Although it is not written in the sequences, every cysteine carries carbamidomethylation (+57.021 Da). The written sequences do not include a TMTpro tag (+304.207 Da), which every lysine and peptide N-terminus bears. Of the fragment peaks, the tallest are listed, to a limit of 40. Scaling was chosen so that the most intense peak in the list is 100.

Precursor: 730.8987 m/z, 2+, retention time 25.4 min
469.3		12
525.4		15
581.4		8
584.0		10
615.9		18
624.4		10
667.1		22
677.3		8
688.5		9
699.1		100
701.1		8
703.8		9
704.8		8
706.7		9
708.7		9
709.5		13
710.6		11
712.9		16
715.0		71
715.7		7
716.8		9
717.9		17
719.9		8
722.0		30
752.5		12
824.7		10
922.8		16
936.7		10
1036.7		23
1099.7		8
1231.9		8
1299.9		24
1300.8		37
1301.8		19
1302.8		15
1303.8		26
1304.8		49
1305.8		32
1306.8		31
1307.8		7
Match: GYVQQGVYSR (90%)
Modified residues: only the fixed ones
Molecular formula: C59[13C]7H102N16[15N]2O19
Monoisotopic mass: 1459.7744 Da
Explained intensity: 17%
Bonds covered: 6 of 9
Protein match: Zinc finger MIZ domain-containing protein 2 (ZMIZ2, Q8NF64)
Explained peaks:
m/z 525.4: b2+
m/z 581.4: y5+
m/z 624.4: b3+
m/z 709.5: y6+
m/z 722.0: p-H2O++
m/z 752.5: b4+
m/z 936.7: y8+
m/z 1036.7: b7+
m/z 1099.7: y9+

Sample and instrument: The sample was taken from Homo sapiens. The sample: strain: Ramos; material: cells. Protease for the digest: trypsin. The spectra were recorded with CID fragmentation. MS2 resolution: low (0.5 m/z tolerance).